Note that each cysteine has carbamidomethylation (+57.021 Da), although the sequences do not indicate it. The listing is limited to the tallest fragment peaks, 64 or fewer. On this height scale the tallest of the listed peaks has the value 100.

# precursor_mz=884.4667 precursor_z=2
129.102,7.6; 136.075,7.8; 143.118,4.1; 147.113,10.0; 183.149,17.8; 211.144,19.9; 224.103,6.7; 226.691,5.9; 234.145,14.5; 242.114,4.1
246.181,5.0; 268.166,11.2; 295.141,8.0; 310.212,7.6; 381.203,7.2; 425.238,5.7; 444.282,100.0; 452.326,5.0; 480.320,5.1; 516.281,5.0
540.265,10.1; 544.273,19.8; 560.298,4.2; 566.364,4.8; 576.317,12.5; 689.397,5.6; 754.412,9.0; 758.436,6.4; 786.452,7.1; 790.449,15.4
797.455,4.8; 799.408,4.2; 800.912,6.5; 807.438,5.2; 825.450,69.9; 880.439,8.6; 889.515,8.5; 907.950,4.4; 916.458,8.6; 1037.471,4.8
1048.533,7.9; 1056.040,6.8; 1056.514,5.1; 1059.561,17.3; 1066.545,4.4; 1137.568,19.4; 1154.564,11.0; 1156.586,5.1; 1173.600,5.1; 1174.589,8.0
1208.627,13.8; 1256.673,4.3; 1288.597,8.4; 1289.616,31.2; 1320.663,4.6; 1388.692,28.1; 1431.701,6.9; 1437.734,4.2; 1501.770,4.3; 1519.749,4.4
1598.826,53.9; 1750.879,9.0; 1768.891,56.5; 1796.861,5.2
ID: GLPLVDDGGWNTVPISK
Estimated confidence: very strong
Could also be: none
Mods: none; Monoisotopic mass: 1766.9203 Da; Matched intensity: 26%; Backbone bonds with an ion: 8 of 16; Precursor neutral mass: 1766.919 Da; Order taken from the database: G1-L2, L4-V5, D7-W10, N11-V13, P14-I15
Ions assigned: 147.113 = y1, 234.145 = y2, 444.282 = y4, 758.436 = y7, 1173.600 = y11, 1288.597 = y12, 799.408 = y15(2+), 268.166 = b3, 480.320 = b5, 129.102 = y1-H2O, 1156.586 = y11-NH3, 143.118 = a2, 452.326 = a5, 310.212 = internal PLV, 425.238 = internal PLVD, 540.265 = internal PLVDD

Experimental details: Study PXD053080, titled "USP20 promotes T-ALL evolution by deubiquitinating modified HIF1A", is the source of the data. The sample analysed here came from Homo sapiens. Conditions of this sample: material: cell lysate immunoprecipitate; genotype: USP20-Flag overexpression; treatment: control IgG pull-down. Proteolysis was carried out with trypsin. The instrument in this experiment was Orbitrap Exploris 480. Multiply charged fragments may be listed at their singly charged m/z, since the data were charge-deconvoluted.